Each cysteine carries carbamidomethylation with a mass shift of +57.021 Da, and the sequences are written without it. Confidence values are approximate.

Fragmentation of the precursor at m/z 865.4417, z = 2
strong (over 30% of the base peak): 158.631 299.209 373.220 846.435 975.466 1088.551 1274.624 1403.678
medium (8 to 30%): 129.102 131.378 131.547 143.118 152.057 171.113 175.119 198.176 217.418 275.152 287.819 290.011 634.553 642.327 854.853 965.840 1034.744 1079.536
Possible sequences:
  AVGVEWLEGDSTIPTR - confident, 99%
Formula: C76H120N20O26
Calculated mass: 1728.8683 Da
Error: +0.3 ppm
Cleavages seen: 8 of 15
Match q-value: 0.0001
Protein: Oxygen-dependent choline dehydrogenase (betA, Q8X6C6)
Residues: 232-247
Taxon: Escherichia coli
Order taken from the database: A1-V2, G3-V4, G9-I13, P14-T15
Assigned peaks: y(3) (373.220); y(11) (1274.624); y(9) (975.466); y(8) (846.435); y(12) (1403.678); y(10) (1088.551); a(2) (143.118); b(6) (642.327); y(1) (175.119); b(2) (171.113)

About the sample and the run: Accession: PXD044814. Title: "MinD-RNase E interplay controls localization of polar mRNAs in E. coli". The biological material was derived from Escherichia coli. Conditions of this sample: strain: chi1488 (minicell-producing); material: minicells (cell poles); extract: anti-GFP pull-down of MS2-GFP-bound RNA, on-bead tryptic digest. The digesting enzyme was trypsin. Spectra were acquired on Q Exactive Plus. The software merged each recognised isotope cluster into one peak at charge 1.